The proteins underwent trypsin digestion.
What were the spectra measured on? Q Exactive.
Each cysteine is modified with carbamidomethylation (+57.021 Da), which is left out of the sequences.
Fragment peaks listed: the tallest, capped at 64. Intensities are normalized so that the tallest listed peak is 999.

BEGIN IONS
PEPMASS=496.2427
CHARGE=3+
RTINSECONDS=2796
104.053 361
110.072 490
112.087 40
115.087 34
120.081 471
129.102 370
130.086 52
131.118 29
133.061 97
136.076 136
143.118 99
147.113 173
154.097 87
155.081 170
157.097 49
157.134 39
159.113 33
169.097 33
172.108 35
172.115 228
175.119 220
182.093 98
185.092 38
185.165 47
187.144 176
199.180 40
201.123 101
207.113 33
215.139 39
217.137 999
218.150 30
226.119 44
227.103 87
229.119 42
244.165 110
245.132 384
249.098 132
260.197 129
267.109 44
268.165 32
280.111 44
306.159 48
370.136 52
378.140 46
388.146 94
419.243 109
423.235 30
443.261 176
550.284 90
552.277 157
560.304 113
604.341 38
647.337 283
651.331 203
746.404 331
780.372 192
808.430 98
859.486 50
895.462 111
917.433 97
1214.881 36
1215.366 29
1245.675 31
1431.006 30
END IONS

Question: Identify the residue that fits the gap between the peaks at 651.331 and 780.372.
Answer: The separation is 129.041, consistent with glutamate (E) at residue mass 129.043.

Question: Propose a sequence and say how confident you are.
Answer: QAIQEHETMLMR - 99%

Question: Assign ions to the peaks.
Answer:
- y1, 175.12
- y2, 306.16
- y3, 419.24
- y4, 550.28
- y5, 651.33
- y6, 780.37
- y7, 917.43
- b2-H2O, 182.09
- b4-H2O, 423.24
- b5-H2O, 552.28
- a2, 172.11
- immonium M, 104.05
- immonium H, 110.07
- immonium R-NH3, 112.09

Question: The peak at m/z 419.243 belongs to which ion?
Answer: m/z 419.243 is assigned as y3, that is, the last 3 residues (LMR), charge 1+.

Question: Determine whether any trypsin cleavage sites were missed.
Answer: None.

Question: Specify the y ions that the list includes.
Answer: y1, y2, y3, y4, y5, y6 and y7.